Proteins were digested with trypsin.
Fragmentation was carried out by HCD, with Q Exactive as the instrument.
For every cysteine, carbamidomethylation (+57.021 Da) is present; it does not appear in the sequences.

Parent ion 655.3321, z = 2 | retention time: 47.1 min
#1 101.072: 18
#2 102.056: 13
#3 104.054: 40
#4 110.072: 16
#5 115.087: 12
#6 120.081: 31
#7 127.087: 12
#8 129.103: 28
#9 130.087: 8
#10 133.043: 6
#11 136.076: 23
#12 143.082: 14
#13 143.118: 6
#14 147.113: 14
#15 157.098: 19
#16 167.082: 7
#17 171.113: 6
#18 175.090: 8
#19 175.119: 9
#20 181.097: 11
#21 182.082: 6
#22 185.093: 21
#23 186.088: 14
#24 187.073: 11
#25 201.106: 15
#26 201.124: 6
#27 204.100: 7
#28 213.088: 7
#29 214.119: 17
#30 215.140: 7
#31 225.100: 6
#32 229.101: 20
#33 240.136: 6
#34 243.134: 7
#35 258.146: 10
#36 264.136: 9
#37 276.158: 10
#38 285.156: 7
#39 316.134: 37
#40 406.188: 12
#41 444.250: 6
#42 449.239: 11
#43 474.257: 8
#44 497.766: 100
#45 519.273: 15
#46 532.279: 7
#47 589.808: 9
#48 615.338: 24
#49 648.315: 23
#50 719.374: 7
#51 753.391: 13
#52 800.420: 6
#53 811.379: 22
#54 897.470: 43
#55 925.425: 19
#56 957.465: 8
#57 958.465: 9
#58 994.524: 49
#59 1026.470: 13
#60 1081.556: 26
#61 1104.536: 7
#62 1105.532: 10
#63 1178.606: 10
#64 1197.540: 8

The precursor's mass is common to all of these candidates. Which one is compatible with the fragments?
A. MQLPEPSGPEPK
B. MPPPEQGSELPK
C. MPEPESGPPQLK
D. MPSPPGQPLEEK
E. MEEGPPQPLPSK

D, that is, MPSPPGQPLEEK.

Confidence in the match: 99%
Assignments: 101.072 (immonium Q) | 102.056 (immonium E) | 104.054 (immonium M) | 129.103 (y1-H2O) | 130.087 (y1-NH3) | 147.113 (y1) | 157.098 (int. PS-CO) | 167.082 (int. PS-H2O) | 185.093 (int. PS) | 186.088 (int. GQ) | 201.106 (a2) | 215.140 (int. LE-CO) | 229.101 (b2) | 243.134 (int. LE) | 258.146 (y2-H2O) | 276.158 (y2) | 316.134 (b3) | 449.239 (y8++) | 497.766 (y9++) | 532.279 (y10-H2O++) | 589.808 (y11++) | 615.338 (y5) | 800.420 (y7) | 897.470 (y8) | 994.524 (y9) | 1081.556 (y10) | 1178.606 (y11)